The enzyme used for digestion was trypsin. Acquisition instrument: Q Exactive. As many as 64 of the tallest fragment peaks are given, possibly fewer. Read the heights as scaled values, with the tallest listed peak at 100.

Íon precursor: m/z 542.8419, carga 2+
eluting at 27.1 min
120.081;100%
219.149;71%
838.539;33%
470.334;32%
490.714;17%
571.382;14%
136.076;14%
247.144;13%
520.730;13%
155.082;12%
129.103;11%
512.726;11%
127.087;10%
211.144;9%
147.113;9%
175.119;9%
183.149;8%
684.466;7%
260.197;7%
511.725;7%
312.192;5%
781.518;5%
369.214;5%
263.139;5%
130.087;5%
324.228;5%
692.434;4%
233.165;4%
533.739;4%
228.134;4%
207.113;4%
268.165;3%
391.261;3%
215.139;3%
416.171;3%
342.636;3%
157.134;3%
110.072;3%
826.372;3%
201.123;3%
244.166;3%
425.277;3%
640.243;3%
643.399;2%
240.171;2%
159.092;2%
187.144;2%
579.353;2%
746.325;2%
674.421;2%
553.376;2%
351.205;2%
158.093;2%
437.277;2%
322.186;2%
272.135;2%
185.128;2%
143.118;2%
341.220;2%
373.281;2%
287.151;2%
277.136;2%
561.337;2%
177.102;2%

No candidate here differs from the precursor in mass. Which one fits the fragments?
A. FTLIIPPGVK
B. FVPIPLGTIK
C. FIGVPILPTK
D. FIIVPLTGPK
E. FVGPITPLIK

Option E. Matching b and y ions: 1 for A, 4 for B, 2 for C, 2 for D and 10 for E.

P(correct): 0.99
Peak labels: 120.081 is immonium F, 127.087 is internal GP-28, 129.103 is y1-18, 130.087 is y1-17, 147.113 is y1, 155.082 is internal GP, 183.149 is internal PI-28, 187.144 is internal IT-28, 211.144 is internal PI, 215.139 is internal IT, 219.149 is a2, 247.144 is b2, 260.197 is y2, 268.165 is internal GPI, 312.192 is internal PIT, 324.228 is internal PLI, 369.214 is internal GPIT, 373.281 is y3, 391.261 is y7^2+, 425.277 is internal ITPL, 470.334 is y4, 553.376 is y5-18, 571.382 is y5, 684.466 is y6, 781.518 is y7, 838.539 is y8